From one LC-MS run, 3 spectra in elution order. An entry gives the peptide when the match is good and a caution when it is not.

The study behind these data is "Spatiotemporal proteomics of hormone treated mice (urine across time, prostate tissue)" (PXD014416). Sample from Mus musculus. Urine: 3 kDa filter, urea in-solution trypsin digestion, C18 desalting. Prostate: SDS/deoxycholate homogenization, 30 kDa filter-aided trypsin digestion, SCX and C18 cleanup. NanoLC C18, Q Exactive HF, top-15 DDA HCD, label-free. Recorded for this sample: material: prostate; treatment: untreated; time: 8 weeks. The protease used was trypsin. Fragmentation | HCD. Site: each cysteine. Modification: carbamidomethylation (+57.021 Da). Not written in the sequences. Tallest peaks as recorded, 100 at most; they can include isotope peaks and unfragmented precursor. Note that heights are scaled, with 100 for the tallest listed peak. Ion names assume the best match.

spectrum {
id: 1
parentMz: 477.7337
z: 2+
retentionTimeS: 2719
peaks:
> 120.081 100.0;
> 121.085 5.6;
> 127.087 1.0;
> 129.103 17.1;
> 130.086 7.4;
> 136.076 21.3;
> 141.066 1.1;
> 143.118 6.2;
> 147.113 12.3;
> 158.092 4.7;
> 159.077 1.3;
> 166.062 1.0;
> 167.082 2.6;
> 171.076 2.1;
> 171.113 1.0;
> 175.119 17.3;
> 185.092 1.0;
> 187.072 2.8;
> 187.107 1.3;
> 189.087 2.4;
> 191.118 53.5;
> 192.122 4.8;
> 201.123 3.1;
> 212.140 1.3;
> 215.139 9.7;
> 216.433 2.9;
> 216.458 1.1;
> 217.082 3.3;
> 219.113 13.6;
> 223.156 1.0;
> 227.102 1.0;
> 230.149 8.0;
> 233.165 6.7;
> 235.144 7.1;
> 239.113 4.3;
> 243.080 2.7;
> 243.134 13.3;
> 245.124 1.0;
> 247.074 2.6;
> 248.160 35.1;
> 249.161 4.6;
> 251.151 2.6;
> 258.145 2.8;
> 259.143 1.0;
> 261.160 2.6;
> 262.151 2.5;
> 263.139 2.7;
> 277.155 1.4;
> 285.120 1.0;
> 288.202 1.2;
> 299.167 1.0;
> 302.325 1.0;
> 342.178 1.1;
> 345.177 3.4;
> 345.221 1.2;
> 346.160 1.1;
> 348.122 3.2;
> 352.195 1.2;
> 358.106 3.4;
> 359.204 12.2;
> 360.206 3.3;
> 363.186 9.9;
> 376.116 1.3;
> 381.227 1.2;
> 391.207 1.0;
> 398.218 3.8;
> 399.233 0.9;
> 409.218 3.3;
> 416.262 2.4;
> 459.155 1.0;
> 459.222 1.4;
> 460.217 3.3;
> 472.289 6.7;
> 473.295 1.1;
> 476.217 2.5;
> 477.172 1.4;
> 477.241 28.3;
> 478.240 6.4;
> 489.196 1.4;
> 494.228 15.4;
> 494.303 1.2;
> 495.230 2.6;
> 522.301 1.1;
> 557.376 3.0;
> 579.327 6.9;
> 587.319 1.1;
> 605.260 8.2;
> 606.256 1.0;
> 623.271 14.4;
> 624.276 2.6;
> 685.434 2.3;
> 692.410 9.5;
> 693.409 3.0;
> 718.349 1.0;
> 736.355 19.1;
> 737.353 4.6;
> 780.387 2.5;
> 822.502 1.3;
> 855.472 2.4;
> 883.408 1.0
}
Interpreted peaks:
y1 +K	147.113
y2 +T	248.160
y3 +D	363.186
y4 +M	494.228
y5 +E	623.271
y6 +L	736.355
b2 +AF	219.113
y1-H2O	129.103
y1-NH3	130.086
y2-H2O	230.149
y3-H2O	345.177
y3-NH3	346.160
y4-H2O	476.217
y5-H2O	605.260
y6-H2O	718.349
a2	191.118
internal-DT-CO	189.087
internal-LE-CO	215.139
internal-DT	217.082
internal-FL-CO	233.165
internal-LE	243.134
internal-MD	247.074
internal-FL	261.160
internal-MDT	348.122
internal-EMD-H2O	358.106
internal-EMD	376.116
imm(F)	120.081
imm(F) isotope	121.085
a2 isotope	192.122
y2 isotope	249.161
y4 isotope	495.230
y5 isotope	624.276
y6 isotope	737.353
Candidate peptides:
1. AFLEMDTK, 99%
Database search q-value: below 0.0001 | Precursor neutral mass: 953.453 Da

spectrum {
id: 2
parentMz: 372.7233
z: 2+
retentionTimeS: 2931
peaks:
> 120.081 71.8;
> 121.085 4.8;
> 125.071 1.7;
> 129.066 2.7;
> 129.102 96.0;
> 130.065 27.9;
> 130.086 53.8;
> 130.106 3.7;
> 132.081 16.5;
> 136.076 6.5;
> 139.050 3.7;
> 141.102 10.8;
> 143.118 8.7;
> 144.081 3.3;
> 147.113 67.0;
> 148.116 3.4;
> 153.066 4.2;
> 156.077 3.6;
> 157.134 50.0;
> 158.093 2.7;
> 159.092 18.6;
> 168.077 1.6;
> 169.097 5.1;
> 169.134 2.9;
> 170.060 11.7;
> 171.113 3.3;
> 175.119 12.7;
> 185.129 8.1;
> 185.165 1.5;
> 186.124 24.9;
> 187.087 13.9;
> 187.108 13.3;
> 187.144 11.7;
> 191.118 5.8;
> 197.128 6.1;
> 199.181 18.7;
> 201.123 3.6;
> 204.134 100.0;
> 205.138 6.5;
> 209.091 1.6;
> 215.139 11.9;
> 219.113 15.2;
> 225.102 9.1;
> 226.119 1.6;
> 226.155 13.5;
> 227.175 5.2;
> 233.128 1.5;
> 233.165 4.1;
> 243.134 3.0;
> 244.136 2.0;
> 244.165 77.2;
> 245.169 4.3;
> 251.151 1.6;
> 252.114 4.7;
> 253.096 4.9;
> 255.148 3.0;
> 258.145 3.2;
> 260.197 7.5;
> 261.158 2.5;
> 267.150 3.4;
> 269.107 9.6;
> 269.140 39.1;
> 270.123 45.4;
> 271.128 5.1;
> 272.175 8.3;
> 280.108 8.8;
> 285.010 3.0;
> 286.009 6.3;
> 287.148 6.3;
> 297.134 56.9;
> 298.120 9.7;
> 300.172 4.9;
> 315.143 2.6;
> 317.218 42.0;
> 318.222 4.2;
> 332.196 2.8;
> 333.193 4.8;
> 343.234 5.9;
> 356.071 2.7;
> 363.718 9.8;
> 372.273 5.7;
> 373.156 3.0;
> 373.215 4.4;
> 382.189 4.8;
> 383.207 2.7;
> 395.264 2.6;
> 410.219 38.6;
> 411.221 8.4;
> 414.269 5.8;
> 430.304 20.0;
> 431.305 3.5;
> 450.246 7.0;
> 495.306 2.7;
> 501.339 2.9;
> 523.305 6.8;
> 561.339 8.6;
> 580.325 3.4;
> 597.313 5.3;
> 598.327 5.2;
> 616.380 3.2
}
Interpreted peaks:
y1 +K	147.113
y2 +G	204.134
y3 +G	261.158
y4 +A	332.196
b8	598.327
y1-H2O	129.102
y1-NH3	130.086
y2-H2O	186.124
y2-NH3	187.108
b7-H2O	523.305
b8-H2O	580.325
parent-H2O++	363.718
y1-H2O isotope	130.106
y1 isotope	148.116
y2 isotope	205.138
Candidate peptides:
1. KAAAAAGGK, 40%
2. another sequence or form, 60%
Precursor neutral mass: 743.432 Da

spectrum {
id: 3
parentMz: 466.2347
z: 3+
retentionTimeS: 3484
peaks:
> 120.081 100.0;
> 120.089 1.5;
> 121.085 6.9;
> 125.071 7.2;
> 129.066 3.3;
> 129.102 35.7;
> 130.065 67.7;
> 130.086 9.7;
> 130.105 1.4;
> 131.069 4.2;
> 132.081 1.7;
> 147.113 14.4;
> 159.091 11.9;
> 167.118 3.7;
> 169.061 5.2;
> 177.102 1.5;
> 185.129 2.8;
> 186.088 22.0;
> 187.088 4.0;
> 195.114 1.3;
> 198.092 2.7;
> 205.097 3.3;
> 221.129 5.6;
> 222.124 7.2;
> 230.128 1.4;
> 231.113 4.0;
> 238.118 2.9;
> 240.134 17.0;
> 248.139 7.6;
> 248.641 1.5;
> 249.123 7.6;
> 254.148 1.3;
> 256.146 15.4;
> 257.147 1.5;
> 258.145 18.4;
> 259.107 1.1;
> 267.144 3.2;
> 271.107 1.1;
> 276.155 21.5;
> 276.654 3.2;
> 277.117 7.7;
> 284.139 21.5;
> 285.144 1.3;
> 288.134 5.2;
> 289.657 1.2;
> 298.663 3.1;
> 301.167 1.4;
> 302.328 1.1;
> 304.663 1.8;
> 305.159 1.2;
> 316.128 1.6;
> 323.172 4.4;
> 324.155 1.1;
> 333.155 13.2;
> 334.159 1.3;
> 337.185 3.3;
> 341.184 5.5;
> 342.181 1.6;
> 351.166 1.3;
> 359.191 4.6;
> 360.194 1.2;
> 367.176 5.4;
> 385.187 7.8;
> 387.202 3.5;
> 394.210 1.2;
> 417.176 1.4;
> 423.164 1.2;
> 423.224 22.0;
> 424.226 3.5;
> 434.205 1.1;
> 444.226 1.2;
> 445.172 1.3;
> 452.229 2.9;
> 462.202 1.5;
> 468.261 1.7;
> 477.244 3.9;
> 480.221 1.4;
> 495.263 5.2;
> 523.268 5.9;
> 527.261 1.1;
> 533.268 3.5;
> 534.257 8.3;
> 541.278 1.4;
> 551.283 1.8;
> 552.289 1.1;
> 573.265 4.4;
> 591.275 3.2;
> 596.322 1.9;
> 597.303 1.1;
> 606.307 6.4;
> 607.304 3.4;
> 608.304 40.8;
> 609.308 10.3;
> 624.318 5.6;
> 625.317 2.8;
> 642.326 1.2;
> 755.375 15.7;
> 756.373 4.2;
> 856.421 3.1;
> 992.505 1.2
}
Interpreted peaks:
y1 +K	147.113
y2 +E	276.155
y3 +F	423.224
y4 +Q	551.283
y5 +G	608.304
y6 +F	755.375
y7 +T	856.421
b2 +EK	258.145
b4 +PW	541.278
b5 +T	642.326
y1-H2O	129.102
y1-NH3	130.086
y4-H2O	533.268
y4-NH3	534.257
y5-NH3	591.275
b2-H2O	240.134
b3-H2O	337.185
b4-H2O	523.268
b5-H2O	624.318
internal-FG-CO	177.102
internal-GQ	186.088
internal-FG	205.097
internal-TF-CO	221.129
internal-TF-H2O	231.113
internal-TF	249.123
internal-PW-CO	256.146
internal-FE-H2O	259.107
internal-FE	277.117
internal-PW	284.139
internal-WT	288.134
internal-FGQ	333.155
internal-PWT-H2O	367.176
internal-PWT	385.187
internal-TFGQ	434.205
internal-GQFE	462.202
internal-FGQF	480.221
imm(F)	120.081
imm(W)	159.091
imm(F) isotope	121.085
y1-H2O isotope	130.105
internal-PW-CO isotope	257.147
internal-PW isotope	285.144
internal-FGQ isotope	334.159
y3 isotope	424.226
y4 isotope	552.289
y5 isotope	609.308
b5-H2O isotope	625.317
y6 isotope	756.373
Candidate peptides:
1. EKPWTFGQFEK, 99%
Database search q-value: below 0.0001 | Precursor neutral mass: 1395.682 Da